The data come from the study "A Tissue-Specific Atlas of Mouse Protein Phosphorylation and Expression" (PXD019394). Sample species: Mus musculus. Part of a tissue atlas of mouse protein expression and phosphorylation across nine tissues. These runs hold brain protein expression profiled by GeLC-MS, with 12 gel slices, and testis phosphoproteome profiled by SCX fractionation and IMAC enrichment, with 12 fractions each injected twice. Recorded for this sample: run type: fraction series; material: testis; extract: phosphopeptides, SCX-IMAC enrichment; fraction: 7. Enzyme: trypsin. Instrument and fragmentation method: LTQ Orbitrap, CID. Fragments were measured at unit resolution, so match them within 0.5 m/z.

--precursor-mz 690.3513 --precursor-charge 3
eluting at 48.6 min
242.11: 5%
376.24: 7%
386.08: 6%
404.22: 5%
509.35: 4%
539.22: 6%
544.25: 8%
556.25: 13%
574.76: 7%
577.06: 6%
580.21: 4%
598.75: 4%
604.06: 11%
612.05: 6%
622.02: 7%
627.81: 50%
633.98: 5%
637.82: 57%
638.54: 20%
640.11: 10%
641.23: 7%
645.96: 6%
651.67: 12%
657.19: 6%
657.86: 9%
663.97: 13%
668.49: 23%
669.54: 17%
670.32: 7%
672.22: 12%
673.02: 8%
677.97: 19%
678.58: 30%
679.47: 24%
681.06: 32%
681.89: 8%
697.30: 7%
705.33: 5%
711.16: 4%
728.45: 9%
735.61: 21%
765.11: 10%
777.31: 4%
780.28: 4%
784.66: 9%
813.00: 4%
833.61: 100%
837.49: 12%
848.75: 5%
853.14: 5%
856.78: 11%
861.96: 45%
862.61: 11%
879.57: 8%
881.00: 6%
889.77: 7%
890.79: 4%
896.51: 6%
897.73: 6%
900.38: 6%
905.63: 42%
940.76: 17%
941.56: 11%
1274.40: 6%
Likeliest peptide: TSASGPLT(+79.97)PPAHLQLLETR
Posterior probability: 85%
Other contenders: none close
PTMs: phosphorylation on T8; Calculated monoisotopic mass: 2068.0354 Da; Explained intensity: 47%; Order not fixed by the main ion series: T1-S2, P6-L7, P9-E17, T18-R19
Fragment annotation:
ion	m/z
y14++	833.61
y11++	637.82
y17+++	627.81
y15++	861.96
y16++	905.63
y17++	940.76
y14+++	556.25
y16+++	604.06
y16-H3PO4++	856.78
parent-H3PO4+++	657.86
y12++	728.45
b8-H3PO4	697.30
b5-H2O	386.08
b17++	897.73
b17-H3PO4++	848.75
b3-H2O	242.11
b5	404.22
y15-H3PO4++	813.00
b8-H2O	777.31